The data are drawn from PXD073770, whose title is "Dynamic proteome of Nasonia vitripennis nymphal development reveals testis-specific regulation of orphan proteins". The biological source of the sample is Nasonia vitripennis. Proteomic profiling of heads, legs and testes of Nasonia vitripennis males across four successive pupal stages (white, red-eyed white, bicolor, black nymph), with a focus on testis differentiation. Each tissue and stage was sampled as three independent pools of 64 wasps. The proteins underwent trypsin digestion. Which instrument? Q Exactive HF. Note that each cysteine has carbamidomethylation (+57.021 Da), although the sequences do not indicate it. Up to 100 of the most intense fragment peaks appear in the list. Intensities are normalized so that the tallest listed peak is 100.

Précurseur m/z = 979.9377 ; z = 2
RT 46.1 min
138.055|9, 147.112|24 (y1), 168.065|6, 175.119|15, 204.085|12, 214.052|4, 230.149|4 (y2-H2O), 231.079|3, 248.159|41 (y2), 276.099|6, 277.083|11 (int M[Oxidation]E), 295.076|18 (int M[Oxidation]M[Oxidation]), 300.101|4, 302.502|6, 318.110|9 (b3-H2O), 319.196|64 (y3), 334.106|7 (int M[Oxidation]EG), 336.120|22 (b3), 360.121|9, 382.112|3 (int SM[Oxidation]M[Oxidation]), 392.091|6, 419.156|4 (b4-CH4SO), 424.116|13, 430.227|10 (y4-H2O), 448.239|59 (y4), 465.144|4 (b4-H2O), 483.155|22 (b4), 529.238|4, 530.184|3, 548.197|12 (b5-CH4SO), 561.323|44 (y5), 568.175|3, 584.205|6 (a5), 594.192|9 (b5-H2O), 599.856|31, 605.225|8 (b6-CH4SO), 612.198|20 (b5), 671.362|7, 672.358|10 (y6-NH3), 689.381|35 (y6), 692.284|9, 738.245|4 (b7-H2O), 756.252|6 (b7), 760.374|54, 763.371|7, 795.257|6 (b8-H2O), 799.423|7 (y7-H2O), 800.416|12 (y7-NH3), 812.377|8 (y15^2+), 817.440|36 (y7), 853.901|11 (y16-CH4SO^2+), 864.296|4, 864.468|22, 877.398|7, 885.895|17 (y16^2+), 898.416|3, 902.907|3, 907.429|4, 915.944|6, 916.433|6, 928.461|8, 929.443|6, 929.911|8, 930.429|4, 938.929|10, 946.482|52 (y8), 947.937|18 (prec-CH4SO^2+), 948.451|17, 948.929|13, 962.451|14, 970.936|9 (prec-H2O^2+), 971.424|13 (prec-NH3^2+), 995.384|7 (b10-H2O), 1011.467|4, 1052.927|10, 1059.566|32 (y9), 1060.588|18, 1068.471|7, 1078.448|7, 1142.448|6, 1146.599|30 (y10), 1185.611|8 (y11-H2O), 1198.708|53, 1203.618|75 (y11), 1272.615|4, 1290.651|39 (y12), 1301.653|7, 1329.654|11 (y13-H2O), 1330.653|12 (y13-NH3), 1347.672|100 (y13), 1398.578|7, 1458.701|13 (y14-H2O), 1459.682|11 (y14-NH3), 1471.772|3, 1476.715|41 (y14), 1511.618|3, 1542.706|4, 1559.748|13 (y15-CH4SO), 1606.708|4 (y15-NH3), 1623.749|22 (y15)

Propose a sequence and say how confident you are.
TSM[Oxidation]M[Oxidation]EGSGSLEQQLEATK (99%)

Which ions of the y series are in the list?
y1, y2, y3, y4, y5, y6, y7, y8, y9, y10, y11, y12, y13, y14, y15 and y16.